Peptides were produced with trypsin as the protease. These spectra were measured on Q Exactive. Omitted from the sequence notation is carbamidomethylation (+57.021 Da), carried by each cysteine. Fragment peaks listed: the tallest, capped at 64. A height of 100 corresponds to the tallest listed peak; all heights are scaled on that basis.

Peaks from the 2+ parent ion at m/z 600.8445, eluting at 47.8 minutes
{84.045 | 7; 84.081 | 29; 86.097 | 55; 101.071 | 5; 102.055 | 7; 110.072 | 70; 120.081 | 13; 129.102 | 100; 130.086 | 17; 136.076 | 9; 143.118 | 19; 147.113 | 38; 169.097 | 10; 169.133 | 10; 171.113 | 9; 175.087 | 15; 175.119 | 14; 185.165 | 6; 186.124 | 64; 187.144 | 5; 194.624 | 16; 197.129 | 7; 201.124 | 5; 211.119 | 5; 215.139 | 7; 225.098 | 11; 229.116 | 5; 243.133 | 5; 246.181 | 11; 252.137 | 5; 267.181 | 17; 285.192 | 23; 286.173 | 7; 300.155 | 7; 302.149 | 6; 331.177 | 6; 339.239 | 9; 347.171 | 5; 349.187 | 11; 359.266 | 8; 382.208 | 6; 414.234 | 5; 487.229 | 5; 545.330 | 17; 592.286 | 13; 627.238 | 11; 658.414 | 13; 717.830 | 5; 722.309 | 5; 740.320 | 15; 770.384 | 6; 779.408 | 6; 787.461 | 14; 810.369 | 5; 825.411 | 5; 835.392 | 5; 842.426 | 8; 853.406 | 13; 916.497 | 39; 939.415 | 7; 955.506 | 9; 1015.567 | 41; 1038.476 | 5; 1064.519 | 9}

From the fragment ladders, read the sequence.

Converting the precursor at m/z 600.8445 (2+) to neutral mass gives 1199.674 Da.

y ladder as read from the C-terminus, with water plus a proton (19.018) as the base:
y1 147.113: +128.095 = K
y2 246.181: +99.068 = V
y3 359.266: +113.085 = L/I
y? 545.330: +186.064 = tentatively W, or A + D, or E + G, order unknown
y? 658.414: +113.084 = L/I
y? 787.461: +129.047 = E
y? 916.497: +129.036 = E
y? 1015.567: +99.070 = V
Delta (MH+ - last y): 185.11 = tentatively G + K, order unknown

b series from the N-terminal end, starting value H+ (1.007):
b2 186.124: +185.117 = tentatively G + K, order unknown
b3 285.192: +99.068 = V
b4 414.234: +129.042 = E
b? 842.426: +428.192 = an unresolved gap
b? 955.506: +113.080 = L/I
Subtracting water and the last b ion from MH+: 227.17 = tentatively K + V, order unknown

Reading, N- to C-terminus: {185.117}VEEL{186.064}LVK (unresolved stretches are given as masses). Mass does not tell L from I, so L stands for either.

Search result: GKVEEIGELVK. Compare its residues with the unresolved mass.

GK accounts for the 185.117 gap (calc. 185.116).
GE accounts for the 186.064 gap (calc. 186.064).
Total: 1199.676 Da calculated, 1199.674 Da from the precursor.

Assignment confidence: 99%
Ion assignments: 84.045 Imm-E-H2O, 84.081 Imm-K-NH3, 86.097 Imm-L/I, 102.055 Imm-E, 129.102 y1-H2O+, 130.086 y1-NH3+, 143.118 int(IG-CO), 147.113 y1+, 169.097 b2-NH3+, 171.113 int(IG), 186.124 b2+, 201.124 int(VE-CO), 215.139 int(EI-CO), 229.116 int(VE), 243.133 int(EI), 246.181 y2+, 267.181 b3-H2O+, 285.192 b3+, 300.155 int(EIG), 359.266 y3+, 414.234 b4+, 545.330 y5+, 658.414 y6+, 787.461 y7+, 842.426 b8+, 916.497 y8+, 955.506 b9+, 1015.567 y9+